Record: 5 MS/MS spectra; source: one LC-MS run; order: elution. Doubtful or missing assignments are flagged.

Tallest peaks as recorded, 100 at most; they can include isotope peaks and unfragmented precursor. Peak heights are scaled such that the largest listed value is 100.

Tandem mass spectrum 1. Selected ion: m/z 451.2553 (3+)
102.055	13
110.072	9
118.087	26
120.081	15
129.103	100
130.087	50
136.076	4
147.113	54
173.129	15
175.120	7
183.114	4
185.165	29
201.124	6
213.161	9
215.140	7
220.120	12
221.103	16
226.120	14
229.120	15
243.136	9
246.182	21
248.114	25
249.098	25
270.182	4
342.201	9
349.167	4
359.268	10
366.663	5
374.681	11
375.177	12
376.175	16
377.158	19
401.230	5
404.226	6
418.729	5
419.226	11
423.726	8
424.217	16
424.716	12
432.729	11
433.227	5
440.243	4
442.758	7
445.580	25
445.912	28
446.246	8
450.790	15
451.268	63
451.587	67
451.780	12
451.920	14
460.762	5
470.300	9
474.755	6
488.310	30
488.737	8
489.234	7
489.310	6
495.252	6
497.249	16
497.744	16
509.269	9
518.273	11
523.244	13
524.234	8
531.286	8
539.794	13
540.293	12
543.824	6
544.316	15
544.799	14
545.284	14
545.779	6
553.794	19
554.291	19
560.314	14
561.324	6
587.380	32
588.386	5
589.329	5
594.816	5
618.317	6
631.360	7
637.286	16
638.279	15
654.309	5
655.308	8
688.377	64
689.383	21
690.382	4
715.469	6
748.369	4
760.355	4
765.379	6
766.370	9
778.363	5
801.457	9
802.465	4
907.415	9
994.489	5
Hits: no confident match

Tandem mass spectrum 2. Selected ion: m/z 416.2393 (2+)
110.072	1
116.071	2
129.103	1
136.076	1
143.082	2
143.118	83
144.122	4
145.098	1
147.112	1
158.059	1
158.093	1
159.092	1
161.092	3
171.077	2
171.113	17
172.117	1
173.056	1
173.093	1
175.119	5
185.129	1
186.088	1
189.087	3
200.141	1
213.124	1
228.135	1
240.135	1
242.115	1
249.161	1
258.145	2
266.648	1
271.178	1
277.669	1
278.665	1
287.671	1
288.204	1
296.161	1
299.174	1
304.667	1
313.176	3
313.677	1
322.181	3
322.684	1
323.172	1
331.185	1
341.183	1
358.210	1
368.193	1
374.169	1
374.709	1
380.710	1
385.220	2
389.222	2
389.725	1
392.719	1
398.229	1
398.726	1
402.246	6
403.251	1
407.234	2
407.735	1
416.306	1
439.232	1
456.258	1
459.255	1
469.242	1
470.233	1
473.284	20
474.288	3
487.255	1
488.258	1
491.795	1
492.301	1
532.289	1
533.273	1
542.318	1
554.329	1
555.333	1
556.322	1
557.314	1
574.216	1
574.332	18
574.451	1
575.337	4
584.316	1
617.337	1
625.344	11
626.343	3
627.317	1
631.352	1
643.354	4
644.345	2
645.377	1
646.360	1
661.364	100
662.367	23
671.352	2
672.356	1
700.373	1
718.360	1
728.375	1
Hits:
  GISTANLR (98%)
Elemental formula: C34H62N12O12
Calculated mass: 830.4610 Da
Order taken from the database: G1-I2
Annotation: 143.118 -> a2+ | 144.122 -> a2+ 13C | 145.098 -> int. TA-CO | 158.093 -> y1-NH3+ | 161.092 -> int. ST-CO | 171.077 -> int. ST-H2O | 171.113 -> b2+ | 172.117 -> b2+ 13C | 173.093 -> int. TA | 175.119 -> y1+ | 186.088 -> int. AN | 189.087 -> int. ST | 200.141 -> int. NL-CO | 228.135 -> int. NL | 240.135 -> b3-H2O+ | 258.145 -> b3+ | 271.178 -> y2-NH3+ | 278.665 -> y5-H2O++ | 287.671 -> y5++ | 288.204 -> y2+ | 299.174 -> int. ANL | 322.181 -> y6-H2O++ | 322.684 -> y6-H2O++ 13C | 331.185 -> y6++ | 341.183 -> b4-H2O+ | 374.169 -> int. STAN | 385.220 -> y3-NH3+ | 402.246 -> y3+ | 403.251 -> y3+ 13C | 407.234 -> p-H2O++ | 407.735 -> p-H2O++ 13C | 456.258 -> y4-NH3+ | 473.284 -> y4+ | 474.288 -> y4+ 13C | 556.322 -> y5-H2O+ | 574.332 -> y5+ | 575.337 -> y5+ 13C | 643.354 -> y6-H2O+ | 661.364 -> y6+ | 662.367 -> y6+ 13C

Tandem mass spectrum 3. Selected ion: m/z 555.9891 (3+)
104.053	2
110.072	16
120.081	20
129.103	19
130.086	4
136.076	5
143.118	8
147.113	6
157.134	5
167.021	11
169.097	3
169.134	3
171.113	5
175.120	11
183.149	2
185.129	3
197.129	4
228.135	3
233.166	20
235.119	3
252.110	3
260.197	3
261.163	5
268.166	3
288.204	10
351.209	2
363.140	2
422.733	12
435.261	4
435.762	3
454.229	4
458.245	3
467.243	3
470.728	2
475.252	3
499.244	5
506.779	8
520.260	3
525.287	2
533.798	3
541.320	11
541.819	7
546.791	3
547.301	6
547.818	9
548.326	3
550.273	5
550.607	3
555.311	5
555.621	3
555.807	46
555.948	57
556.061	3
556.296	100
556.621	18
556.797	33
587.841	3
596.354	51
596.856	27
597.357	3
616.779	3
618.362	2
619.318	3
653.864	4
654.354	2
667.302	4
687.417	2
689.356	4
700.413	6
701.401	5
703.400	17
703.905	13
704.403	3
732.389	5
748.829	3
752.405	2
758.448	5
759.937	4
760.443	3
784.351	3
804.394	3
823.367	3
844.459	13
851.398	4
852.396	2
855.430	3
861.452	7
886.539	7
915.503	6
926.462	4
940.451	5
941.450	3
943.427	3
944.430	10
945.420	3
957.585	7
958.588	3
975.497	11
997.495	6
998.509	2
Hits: no peptide assigned

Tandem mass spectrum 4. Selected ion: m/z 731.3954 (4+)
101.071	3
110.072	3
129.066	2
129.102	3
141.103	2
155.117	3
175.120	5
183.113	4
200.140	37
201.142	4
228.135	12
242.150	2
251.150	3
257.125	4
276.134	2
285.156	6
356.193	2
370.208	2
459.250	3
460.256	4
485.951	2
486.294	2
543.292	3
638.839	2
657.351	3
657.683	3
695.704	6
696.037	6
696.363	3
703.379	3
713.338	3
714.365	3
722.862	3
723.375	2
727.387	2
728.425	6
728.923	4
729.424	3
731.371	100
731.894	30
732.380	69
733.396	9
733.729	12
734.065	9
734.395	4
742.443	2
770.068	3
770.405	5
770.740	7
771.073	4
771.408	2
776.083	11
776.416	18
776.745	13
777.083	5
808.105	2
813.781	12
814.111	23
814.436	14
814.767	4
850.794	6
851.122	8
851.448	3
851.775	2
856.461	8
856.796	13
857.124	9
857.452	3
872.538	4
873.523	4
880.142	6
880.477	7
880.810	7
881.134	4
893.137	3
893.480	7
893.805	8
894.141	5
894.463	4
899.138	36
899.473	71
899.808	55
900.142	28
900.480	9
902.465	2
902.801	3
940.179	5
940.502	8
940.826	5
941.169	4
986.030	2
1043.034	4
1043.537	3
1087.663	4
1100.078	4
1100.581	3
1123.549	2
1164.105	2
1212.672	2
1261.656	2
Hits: none found

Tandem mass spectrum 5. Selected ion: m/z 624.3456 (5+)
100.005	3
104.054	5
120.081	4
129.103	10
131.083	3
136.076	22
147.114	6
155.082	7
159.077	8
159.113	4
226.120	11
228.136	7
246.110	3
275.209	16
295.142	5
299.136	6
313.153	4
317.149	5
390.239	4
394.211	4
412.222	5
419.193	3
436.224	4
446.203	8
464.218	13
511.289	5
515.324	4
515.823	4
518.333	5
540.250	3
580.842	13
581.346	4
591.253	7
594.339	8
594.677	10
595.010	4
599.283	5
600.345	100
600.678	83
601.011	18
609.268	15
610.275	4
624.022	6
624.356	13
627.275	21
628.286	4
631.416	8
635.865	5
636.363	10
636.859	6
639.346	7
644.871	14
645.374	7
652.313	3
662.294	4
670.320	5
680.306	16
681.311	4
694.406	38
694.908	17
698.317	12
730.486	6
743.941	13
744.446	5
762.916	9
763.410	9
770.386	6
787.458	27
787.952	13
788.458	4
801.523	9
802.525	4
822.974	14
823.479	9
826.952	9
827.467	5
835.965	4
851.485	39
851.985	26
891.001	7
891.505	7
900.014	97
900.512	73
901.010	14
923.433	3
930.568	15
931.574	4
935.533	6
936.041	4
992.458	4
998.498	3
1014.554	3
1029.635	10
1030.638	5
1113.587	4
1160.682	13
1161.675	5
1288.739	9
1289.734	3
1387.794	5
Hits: no peptide assigned
Some peaks fit a peptide that may have been co-isolated: TGSAFYAPGASVVQMVEAVLKDKK, 4+, precursor 624.84. Ions: 147.114 -> y1+ | 159.077 -> b2+ | 246.110 -> b3+ | 275.209 -> y2+ | 464.218 -> b5+ | 518.333 -> y4+ | 627.275 -> b6+ | 631.416 -> y5+ | 698.317 -> b7+ | 730.486 -> y6+ | 801.523 -> y7+ | 930.568 -> y8+ | 1029.635 -> y9+ | 1387.794 -> y12+

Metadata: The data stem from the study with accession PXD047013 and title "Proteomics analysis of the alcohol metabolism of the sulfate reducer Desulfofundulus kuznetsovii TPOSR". The sample was taken from Desulfofundulus sp. TPOSR. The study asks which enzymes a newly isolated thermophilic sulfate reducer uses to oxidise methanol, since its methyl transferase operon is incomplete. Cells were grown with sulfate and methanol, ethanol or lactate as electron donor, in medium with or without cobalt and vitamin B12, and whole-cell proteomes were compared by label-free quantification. Experimental condition: strain: TPOSR (DSM 110707); genome: GCF_011393055.1; material: cells; treatment: lactate (20 mM) as electron donor; time: mid-exponential phase. The digestion used trypsin. The peptide ions were fragmented by HCD; the mass spectrometer was Orbitrap Exploris 480.